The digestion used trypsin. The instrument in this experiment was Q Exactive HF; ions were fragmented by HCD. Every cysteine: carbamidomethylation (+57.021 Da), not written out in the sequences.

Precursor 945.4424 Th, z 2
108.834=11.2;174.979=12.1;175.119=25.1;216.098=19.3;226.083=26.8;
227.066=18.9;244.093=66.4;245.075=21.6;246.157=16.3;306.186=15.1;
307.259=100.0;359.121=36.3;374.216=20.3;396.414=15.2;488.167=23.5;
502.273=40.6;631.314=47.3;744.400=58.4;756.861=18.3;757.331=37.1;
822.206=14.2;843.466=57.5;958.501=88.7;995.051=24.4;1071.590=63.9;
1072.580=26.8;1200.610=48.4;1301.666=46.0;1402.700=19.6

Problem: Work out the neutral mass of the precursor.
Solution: Mass (neutral) 1888.870 Da, computed as (m/z − 1.00728) × 2.

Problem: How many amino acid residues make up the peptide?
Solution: A total of 16 residues.

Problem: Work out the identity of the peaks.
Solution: 958.50 is y8 | 244.09 is b2 | 1071.59 is y9 | 744.40 is y6 | 843.47 is y7 | 1200.61 is y10 | 631.31 is y5 | 1301.67 is y11 | 502.27 is y4 | 359.12 is b3 | 226.08 is b2-H2O | 175.12 is y1 | 488.17 is b4 | 245.08 is internal-ED | 374.22 is y3 | 1402.70 is y12 | 216.10 is a2 | 227.07 is b2-NH3 | 246.16 is y2

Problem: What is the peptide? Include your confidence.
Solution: NEDETTELDVLEQQAR
Estimated confidence: 99%

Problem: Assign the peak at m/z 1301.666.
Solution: Peak at m/z 1301.666, assigned y11: the last 11 residues (TELDVLEQQAR), charge 1+.

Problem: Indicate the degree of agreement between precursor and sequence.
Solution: Referenced to the computed m/z of 945.4398, the error is +2.8 ppm.

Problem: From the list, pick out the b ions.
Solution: b2, b3 and b4.

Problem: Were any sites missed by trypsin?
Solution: Missed cleavages: none.